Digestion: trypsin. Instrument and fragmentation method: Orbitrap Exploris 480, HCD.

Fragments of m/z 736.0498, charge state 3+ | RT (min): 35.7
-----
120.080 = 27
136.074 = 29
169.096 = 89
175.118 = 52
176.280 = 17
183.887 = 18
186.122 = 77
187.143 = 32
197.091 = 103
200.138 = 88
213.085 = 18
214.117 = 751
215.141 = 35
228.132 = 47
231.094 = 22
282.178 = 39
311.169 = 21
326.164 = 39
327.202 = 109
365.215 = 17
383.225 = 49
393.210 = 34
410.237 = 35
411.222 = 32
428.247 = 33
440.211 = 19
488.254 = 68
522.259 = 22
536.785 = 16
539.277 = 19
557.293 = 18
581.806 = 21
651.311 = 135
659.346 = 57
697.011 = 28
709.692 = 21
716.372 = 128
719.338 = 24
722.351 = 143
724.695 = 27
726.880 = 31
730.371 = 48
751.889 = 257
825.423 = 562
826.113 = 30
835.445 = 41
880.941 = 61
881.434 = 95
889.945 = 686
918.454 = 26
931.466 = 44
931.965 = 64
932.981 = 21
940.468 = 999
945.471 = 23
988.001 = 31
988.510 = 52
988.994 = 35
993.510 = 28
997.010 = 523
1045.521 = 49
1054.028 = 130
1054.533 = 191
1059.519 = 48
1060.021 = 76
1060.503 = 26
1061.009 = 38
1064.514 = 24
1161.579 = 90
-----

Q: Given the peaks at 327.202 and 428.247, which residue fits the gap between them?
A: The distance between the peaks is 101.045, which fits the residue mass of threonine (T), 101.048.

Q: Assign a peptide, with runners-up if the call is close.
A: VNLTEFANRPAGTLAYGQQR, probability 99%

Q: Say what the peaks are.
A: 175.12 is y1, 488.25 is y4, 651.31 is y5, 326.16 is y5^2, 722.35 is y6, 835.45 is y7, 993.51 is y9, 1161.58 is y11, 659.35 is y12^2, 716.37 is y13^2, 751.89 is y14^2, 825.42 is y15^2, 889.95 is y16^2, 940.47 is y17^2, 997.01 is y18^2, 1054.03 is y19^2, 214.12 is b2, 327.20 is b3, 428.25 is b4, 557.29 is b5, 880.94 is y16-H2O^2, 881.43 is y16-NH3^2, 931.47 is y17-H2O^2, 931.97 is y17-NH3^2, 988.00 is y18-H2O^2, 1045.52 is y19-NH3^2, 197.09 is b2-NH3, 410.24 is b4-H2O, 411.22 is b4-NH3, 539.28 is b5-H2O, 186.12 is a2, 730.37 is precursor-NH3^3, 169.10 is int. PA, 200.14 is int. NL-CO, 213.09 is int. TE-H2O, 228.13 is int. NL, 231.09 is int. TE, 120.08 is Imm-F, 136.07 is Imm-Y, 988.51 is y18-H2O^2 isotope, 1054.53 is y19^2 isotope

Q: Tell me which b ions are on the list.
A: b2, b3, b4 and b5.

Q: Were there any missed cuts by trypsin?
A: Zero missed sites.